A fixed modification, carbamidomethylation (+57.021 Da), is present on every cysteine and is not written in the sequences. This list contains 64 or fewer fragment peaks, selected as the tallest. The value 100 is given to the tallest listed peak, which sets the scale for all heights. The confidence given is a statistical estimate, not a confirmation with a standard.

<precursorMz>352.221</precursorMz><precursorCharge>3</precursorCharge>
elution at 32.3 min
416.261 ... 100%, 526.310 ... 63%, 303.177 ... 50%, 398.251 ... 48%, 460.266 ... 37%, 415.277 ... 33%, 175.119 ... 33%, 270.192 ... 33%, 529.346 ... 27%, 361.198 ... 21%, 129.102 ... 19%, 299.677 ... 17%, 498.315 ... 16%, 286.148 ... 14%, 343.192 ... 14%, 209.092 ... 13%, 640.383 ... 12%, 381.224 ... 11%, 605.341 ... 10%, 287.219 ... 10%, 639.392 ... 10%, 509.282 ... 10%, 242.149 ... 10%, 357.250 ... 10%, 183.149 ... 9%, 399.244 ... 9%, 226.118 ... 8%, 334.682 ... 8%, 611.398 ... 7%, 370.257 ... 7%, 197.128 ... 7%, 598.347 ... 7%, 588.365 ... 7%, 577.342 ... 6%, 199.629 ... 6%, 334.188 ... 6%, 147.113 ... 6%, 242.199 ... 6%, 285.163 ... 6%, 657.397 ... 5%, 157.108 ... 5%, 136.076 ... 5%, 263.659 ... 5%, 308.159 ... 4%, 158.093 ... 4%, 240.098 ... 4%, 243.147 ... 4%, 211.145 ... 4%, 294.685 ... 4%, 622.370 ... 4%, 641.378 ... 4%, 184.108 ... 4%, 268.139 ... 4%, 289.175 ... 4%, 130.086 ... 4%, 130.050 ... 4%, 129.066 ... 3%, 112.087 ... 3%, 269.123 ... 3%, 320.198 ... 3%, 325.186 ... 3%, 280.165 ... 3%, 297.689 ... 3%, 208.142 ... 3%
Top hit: RLQQLLQR
Posterior probability: 99%
Modifications: none | Chemical formula: C45H83N17O12 | Calculated monoisotopic mass: 1053.6407 Da | Backbone bonds with an ion: 6 of 7 | Source protein: Inhibitor of growth protein 2 (ING2, Q9H160) | Residues: 81-88 | Species: Homo sapiens | Measured neutral mass: 1053.641 Da | Stretches of unproven order: R1-L2
Peak annotations:
175.119  y1
303.177  y2
416.261  y3
529.346  y4
657.397  y5
270.192  b2
398.251  b3
199.629  b3^2
526.310  b4
263.659  b4^2
639.392  b5
320.198  b5^2
157.108  y1-18
158.093  y1-17
286.148  y2-17
640.383  y5-17
381.224  b3-17
509.282  b4-17
622.370  b5-17
242.199  a2
370.257  a3
498.315  a4
611.398  a5
242.149  internal-LQ
112.087  imm R-17

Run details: Sampled organism(s): Homo sapiens. Protease used: trypsin. The method of fragmentation was HCD.